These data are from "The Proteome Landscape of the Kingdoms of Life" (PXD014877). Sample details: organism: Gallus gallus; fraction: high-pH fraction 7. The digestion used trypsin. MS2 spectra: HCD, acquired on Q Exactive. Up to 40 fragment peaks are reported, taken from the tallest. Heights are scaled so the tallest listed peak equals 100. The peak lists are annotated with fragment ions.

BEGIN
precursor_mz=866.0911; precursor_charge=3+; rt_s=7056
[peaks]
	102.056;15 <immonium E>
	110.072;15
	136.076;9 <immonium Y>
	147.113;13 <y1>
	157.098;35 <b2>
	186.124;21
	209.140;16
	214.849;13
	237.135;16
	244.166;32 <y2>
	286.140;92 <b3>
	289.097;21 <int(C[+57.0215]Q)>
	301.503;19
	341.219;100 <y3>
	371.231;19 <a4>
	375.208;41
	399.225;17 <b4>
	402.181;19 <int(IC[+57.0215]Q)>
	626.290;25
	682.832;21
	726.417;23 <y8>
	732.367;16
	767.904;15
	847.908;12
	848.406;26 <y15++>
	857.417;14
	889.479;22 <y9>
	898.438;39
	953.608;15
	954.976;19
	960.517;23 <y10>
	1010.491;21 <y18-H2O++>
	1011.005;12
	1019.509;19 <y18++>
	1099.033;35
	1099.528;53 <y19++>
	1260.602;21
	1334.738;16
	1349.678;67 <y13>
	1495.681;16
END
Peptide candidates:
#1 VGEIC[+57.0215]QITC[+57.0215]K[+58.0055]PEYAYGLAGSPPK (75%)
Observed mass: 2595.251 Da